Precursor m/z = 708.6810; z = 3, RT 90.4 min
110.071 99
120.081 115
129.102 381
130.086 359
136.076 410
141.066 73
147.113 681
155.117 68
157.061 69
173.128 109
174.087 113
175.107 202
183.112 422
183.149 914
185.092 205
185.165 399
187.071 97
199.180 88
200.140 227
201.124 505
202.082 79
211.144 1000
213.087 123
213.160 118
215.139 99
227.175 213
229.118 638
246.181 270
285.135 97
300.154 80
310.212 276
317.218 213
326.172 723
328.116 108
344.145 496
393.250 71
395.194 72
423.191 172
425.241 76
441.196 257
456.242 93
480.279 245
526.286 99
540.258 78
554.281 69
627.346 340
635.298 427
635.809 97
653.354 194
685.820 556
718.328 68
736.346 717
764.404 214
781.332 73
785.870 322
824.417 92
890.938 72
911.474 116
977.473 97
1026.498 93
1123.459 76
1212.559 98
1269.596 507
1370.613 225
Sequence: LDDPLVTTGGEDFHFYAVK (0.99)
Modifications: none
Calculated mass: 2123.0211 Da
Error: +0.0 ppm
Organism: Bacillus subtilis
Order not fixed by the main ion series: L1-D2, G10-E11
Matched peaks: 211.144 = int(PL), 183.149 = int(PL-CO), 326.172 = int(DPL), 736.346 = y13++, 147.113 = y1, 229.118 = b2, 685.820 = y12++, 1269.596 = y11, 201.124 = a2, 344.145 = b3, 635.298 = y11++, 136.076 = imm. Y, 185.165 = int(LV-CO), 129.102 = y1-H2O, 130.086 = y1-NH3, 627.346 = y5, 785.870 = y14++, 310.212 = int(PLV), 246.181 = y2, 441.196 = b4, 480.279 = y4, 1370.613 = y12, 764.404 = y6, 317.218 = y3, 185.092 = int(DP-CO), 653.354 = b6, 423.191 = b4-H2O, 213.087 = int(DP), 213.160 = int(LV), 911.474 = y7, 120.081 = imm. F, 328.116 = int(DDP), 110.071 = imm. H, 526.286 = a5, 1212.559 = y10, 187.071 = int(GE), 285.135 = int(FH), 456.242 = y7++, 1026.498 = y8, 425.241 = int(DPLV), 890.938 = y16++, 554.281 = b5

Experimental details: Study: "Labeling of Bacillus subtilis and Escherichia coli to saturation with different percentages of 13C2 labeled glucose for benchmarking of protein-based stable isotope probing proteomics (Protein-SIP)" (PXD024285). The study's record names Escherichia coli and Bacillus subtilis subsp. subtilis 6051-HGW. Sample details: strain: ATCC 6051; material: cells; medium: Bacillus minimal medium with glucose; treatment: glucose-2-13C labeling; dose: 0% 13C2 glucose (natural abundance). The proteins underwent trypsin digestion. How were the spectra acquired? On Q Exactive Plus, using HCD.